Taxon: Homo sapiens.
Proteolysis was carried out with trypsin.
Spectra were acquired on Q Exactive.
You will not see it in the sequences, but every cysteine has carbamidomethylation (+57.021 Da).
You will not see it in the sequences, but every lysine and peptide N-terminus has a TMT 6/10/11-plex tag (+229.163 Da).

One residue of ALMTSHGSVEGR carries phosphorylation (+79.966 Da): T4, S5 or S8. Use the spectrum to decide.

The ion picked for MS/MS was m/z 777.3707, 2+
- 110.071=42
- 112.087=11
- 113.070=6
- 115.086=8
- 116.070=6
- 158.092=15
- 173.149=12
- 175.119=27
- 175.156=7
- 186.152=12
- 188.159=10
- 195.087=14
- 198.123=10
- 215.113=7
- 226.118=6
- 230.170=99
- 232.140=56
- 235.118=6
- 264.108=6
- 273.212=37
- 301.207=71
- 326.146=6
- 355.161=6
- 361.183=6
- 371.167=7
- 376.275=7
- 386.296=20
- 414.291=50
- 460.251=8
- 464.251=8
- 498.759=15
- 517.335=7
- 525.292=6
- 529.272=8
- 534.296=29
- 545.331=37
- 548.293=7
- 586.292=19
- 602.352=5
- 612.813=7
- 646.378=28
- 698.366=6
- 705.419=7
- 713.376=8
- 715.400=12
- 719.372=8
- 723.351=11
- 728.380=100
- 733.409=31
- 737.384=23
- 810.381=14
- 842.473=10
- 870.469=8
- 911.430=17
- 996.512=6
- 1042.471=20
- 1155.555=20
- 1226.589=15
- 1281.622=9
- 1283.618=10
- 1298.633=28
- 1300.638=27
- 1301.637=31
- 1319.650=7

On the basis of b7^2 at 464.251, b5 at 733.409 and b6 at 870.469, the site that fits is S8, not S5. The ion evidence from b7^2 at 464.251, b4 at 646.378 and b5 at 733.409 matches a modified S8 and not a modification on T4. Result: site S8, ALMTSHGS(+79.97)VEGR.

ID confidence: confident, 99%
Interpreted peaks: 728.38 p-H3PO4^2, 230.17 whole tag, 301.21 b1, 232.14 y2, 414.29 b2, 110.07 imm H, 273.21 a1, 545.33 b3, 733.41 b5, 646.38 b4, 175.12 y1, 1155.56 y11-H3PO4, 1042.47 y10-H3PO4, 386.30 a2, 586.29 y6-H3PO4, 911.43 y9-H3PO4, 158.09 y1-NH3, 498.76 b8-H3PO4^2, 810.38 y8-H3PO4, 195.09 int(HG), 715.40 b5-H2O, 112.09 imm R-NH3, 723.35 y7-H3PO4, 842.47 a6, 460.25 y4, 529.27 y5-H3PO4, 464.25 b7^2, 870.47 b6, 612.81 b10-H3PO4^2, 548.29 b9-H3PO4^2, 517.34 a3, 705.42 a5, 215.11 y2-NH3, 326.15 int(TSH), 361.18 y3, 996.51 b8-H3PO4